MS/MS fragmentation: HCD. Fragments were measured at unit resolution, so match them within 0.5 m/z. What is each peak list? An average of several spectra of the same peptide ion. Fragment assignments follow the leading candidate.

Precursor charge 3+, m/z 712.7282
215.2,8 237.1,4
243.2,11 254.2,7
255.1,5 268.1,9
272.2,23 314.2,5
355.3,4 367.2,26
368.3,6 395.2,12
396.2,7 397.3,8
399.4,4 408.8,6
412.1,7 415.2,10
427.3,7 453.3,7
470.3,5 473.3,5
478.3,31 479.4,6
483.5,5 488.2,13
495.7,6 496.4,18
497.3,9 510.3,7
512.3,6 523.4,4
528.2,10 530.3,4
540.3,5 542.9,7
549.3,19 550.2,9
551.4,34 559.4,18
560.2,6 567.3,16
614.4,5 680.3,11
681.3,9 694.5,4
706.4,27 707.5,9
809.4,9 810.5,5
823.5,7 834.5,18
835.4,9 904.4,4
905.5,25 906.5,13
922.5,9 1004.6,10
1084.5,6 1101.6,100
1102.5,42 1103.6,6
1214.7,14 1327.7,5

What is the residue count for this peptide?
20 residues.

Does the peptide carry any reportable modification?
Yes, modified as follows: cyclisation to pyroglutamate on Q1.

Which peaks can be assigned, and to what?
272.2: y2 +PR, 488.2: y4 +SE, 559.4: y5 +A, 706.4: y6 +F, 834.5: y7 +Q, 905.5: y8 +A, 453.3: y8++, 1004.6: y9 +V, 1101.6: y10 +P, 551.4: y10++, 1214.7: y11 +L, 1327.7: y12 +L, 395.2: b4, 496.4: b5 +T, 567.3: b6 +A, 680.3: b7 +L, 809.4: b8 +E, 922.5: b9 +L, 470.3: y4-H2O, 478.3: b5-H2O, 549.3: b6-H2O, 367.2: a4, 550.2: b6-H2O iso1, 560.2: y5 iso1, 707.5: y6 iso1, 810.5: b8 iso1, 835.4: y7 iso1, 906.5: y8 iso1, 1102.5: y10 iso1

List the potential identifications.
Q(-17.03)LGITALELLPVAQFASEPR [confident]

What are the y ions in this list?
y2, y4, y5, y6, y7, y8, y9, y10, y11 and y12.